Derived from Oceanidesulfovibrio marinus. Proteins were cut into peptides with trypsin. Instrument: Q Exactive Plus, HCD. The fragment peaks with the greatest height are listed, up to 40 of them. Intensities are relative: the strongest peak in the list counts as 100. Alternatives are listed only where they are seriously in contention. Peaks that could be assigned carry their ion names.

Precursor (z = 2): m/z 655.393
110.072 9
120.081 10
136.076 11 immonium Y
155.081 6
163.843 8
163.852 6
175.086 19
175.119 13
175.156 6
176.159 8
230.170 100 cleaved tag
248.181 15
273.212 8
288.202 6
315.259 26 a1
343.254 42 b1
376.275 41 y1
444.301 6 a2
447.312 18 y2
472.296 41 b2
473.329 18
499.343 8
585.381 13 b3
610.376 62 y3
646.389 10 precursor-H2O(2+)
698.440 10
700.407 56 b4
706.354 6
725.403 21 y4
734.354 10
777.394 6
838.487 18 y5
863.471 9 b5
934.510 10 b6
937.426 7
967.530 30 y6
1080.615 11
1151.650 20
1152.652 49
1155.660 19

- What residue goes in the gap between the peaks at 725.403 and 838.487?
  Subtraction gives 113.084, which matches the residue mass of leucine or isoleucine (L/I) (113.084).

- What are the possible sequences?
  [TMT6plex]-IEIDYAK[TMT6plex] - 0.99

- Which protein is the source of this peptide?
  Nitroreductase (E8L03_02205, A0ABX6NC36), residues 4 to 10; it is shared, with other genes numbering 1.

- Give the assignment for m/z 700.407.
  That peak, m/z 700.407, is b4: the first 4 residues (IEID), charge 1+.